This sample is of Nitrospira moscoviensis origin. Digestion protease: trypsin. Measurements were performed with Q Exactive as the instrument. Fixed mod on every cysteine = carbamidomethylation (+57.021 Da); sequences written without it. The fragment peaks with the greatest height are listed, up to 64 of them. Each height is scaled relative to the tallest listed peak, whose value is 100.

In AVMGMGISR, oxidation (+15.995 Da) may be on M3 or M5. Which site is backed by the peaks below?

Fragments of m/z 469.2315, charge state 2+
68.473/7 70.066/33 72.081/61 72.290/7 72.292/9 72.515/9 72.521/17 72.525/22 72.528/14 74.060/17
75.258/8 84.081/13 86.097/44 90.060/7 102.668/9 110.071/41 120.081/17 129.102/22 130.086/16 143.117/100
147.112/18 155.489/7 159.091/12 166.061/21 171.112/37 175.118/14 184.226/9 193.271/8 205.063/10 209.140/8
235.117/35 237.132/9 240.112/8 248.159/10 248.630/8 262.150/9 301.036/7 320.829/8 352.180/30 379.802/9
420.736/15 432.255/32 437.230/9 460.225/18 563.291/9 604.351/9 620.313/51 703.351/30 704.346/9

The modification is placed on M3, which gives AVM(+15.99)GMGISR. On the basis of y5 at 563.291 and y6 at 620.313, the site that fits is M3, not M5.

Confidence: confident
Peak annotations:
ion	m/z
a2	143.117
V immonium	72.081
y6	620.313
L/I immonium	86.097
b2	171.112
y4	432.255
y7-CH4SO	703.351
parent-H2O^2+	460.225
y1	175.118
int. M(+15.99)G	205.063
parent-CH4SO^2+	437.230
y5	563.291
y2	262.150